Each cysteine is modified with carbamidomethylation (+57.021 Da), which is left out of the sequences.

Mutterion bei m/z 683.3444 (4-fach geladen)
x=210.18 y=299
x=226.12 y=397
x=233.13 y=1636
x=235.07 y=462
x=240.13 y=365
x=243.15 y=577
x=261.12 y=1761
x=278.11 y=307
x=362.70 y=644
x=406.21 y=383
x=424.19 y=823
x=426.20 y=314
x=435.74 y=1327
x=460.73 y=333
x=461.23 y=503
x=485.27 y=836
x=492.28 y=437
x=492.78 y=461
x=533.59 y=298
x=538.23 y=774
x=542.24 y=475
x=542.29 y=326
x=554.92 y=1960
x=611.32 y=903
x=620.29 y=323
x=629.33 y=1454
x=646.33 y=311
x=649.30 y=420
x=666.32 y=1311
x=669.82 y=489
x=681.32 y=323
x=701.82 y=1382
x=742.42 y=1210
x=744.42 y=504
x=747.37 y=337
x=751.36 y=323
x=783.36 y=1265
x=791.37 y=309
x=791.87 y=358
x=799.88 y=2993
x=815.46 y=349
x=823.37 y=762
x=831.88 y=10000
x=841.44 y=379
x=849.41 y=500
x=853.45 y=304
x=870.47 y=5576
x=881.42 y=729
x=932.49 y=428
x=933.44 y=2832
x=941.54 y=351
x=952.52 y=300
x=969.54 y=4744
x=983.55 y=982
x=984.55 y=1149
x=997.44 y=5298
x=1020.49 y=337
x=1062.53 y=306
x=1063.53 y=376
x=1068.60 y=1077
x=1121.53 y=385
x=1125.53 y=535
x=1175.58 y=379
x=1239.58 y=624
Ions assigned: {"int(PY-CO)": 233.13, "int(NK)": 243.15, "int(PY)": 261.12, "int(YN)": 278.11, "b_8-H2O++": 362.70, "int(YNK)": 406.21, "int(PYY)": 424.19, "b_9++": 435.74, "b_10++": 485.27, "int(PYYN)": 538.23, "y_4": 542.24, "b_6": 542.29, "y_13+++": 554.92, "b_7-H2O": 611.32, "y_10++": 620.29, "b_7": 629.33, "int(PYYNK)": 666.32, "y_11-CH4SO++": 669.82, "y_11++": 701.82, "b_8": 742.42, "y_12-CH4SO++": 751.36, "y_12++": 783.36, "y_13-CH4SO++": 799.88, "y_13-NH3++": 823.37, "y_13++": 831.88, "y_14-CH4SO++": 849.41, "b_9-NH3": 853.45, "b_9": 870.47, "y_14++": 881.42, "y_8-CH4SO": 933.44, "a_10": 941.54, "b_10": 969.54, "y_8": 997.44, "b_11": 1068.60, "y_9": 1125.53, "y_10-CH4SO": 1175.58, "y_10": 1239.58}
Peptide call: KVGADASLQVVPYYNKPTQEGM[+15.9949]YR - 0.99
PTMs: oxidation on M22
Molecular formula: C121H188N32O38S
Intensity explained: 83%
Bond coverage: 12 of 23
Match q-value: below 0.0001
Protein match: 4-hydroxy-tetrahydrodipicolinate synthase (dapA, Q0KCC6)
Species: Cupriavidus necator

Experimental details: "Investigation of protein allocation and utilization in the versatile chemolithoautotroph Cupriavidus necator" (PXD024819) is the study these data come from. This one is from Cupriavidus necator H16. The sample: strain: H16 (DSM 428); genome: GCA_000009285.2; material: whole cells; setting: chemostat steady state; medium: minimal medium, ammonium limitation (fructose carbon source); dilution rate: 0.25 per hour. The proteins were cleaved with trypsin. Recorded with HCD fragmentation (instrument: Q Exactive HF).